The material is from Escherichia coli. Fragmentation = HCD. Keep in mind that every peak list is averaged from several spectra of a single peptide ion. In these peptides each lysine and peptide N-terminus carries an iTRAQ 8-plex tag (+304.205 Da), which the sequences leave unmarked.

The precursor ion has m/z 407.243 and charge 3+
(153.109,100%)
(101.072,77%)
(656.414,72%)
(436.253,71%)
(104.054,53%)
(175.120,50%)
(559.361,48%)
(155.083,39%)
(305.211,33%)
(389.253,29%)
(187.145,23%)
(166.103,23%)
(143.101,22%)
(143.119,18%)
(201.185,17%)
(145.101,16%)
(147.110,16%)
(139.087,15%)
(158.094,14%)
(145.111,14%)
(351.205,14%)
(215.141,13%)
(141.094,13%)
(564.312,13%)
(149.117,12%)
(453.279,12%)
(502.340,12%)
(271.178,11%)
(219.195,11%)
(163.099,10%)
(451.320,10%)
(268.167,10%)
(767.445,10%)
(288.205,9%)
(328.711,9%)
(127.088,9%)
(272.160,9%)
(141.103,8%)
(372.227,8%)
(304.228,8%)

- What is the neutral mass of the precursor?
  With 1.00728 as the proton mass, (m/z − 1.00728) × 3 = 1218.707 Da.

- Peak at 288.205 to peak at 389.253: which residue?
  It works out to 101.048, which fits threonine (T) (residue mass 101.048).

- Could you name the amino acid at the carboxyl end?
  Arginine (R).

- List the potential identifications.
  MQPGITLR
How sure: 0.99

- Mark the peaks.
  101.07 Q immonium; 656.41 y6; 436.25 b1; 104.05 M immonium; 175.12 y1; 559.36 y5; 155.08 internal PG; 305.21 tag ion; 389.25 y3; 187.15 internal IT-CO; 158.09 y1-NH3; 215.14 internal IT; 564.31 b2; 502.34 y4; 271.18 y2-NH3; 268.17 internal PGI; 767.45 y7-NH3; 288.21 y2; 328.71 y6²⁺; 127.09 internal PG-CO; 272.16 internal GIT; 372.23 y3-NH3

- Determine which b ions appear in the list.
  b1 and b2.

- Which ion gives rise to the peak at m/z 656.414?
  Peak at m/z 656.414, assigned y6: the last 6 residues (PGITLR), charge 1+.

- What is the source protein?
  Aconitate hydratase B (acnB, P36683), residues 540 to 547.

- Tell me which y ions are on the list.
  y1, y2, y3, y4, y5 and y6.